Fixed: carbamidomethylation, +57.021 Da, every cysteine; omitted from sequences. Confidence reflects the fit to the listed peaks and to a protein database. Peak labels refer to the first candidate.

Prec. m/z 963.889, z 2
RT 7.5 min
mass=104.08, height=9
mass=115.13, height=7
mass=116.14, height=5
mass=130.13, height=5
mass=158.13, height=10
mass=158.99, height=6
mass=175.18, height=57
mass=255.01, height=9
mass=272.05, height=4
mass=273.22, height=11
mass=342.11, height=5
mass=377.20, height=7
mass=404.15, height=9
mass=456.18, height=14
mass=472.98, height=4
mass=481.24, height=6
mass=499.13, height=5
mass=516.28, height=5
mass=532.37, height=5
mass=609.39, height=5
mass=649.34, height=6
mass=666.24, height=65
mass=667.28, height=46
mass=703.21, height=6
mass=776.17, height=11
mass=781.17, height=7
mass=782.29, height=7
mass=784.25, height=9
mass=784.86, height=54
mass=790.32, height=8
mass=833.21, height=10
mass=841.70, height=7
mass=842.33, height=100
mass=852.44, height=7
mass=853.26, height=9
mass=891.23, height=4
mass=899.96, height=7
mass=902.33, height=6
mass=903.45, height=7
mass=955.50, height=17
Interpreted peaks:
- 175.18: y1 +R
- 609.39: y5
- 666.24: y6 +G
- 781.17: y7 +D
- 852.44: y8 +A
- 784.25: y14^2+
- 842.33: y15^2+ +D
- 516.28: b4
- 158.13: y1-NH3
- 272.05: y2-H2O
- 273.22: y2-NH3
- 404.15: y3-NH3
- 649.34: y6-NH3
- 342.11: b3-H2O
- 499.13: b4-NH3
- 104.08: Imm-M
ID: EDDRSWQGTADGGMMDR, 0.99
Modifications: none; Chemical formula: C75H115N25O31S2; Calculated monoisotopic mass: 1925.7632 Da; Intensity explained: 54%; Cleavages seen: 8 of 16; Precursor neutral mass: 1925.763 Da; Order not fixed by the main ion series: E1-D2, S5-T9, G13-D16

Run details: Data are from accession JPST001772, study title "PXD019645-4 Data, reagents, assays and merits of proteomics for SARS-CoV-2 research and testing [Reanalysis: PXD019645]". The proteins were cleaved with trypsin. Instrument | Orbitrap Fusion Lumos. Fragment tolerance: 0.5 m/z.